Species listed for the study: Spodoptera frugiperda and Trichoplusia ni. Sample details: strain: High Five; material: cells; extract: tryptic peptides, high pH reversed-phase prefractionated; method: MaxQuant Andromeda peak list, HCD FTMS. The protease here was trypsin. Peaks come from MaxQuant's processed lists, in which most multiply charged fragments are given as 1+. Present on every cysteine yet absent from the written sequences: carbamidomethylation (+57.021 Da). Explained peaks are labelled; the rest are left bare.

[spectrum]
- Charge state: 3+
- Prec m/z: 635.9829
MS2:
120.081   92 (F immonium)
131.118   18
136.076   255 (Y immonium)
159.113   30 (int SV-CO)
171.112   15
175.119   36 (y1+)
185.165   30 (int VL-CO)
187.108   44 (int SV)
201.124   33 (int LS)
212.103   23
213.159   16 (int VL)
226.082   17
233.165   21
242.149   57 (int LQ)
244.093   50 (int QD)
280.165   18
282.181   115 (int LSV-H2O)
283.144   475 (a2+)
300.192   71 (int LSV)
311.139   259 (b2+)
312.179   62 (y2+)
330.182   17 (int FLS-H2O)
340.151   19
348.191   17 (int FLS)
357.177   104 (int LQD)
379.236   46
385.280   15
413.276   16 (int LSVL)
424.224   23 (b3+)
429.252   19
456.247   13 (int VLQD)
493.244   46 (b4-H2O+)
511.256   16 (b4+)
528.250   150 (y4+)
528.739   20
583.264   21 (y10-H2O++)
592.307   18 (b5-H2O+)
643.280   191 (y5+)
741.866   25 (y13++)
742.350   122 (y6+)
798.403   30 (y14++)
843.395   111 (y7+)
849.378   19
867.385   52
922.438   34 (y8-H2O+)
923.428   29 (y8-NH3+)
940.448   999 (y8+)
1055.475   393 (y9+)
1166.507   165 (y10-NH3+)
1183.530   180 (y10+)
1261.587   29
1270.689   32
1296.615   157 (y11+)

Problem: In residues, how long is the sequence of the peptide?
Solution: 16 residues long.

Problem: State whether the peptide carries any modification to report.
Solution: None to report.

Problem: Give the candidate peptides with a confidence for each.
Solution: {"YFLSVLQDPTVDSEHR": "99%"}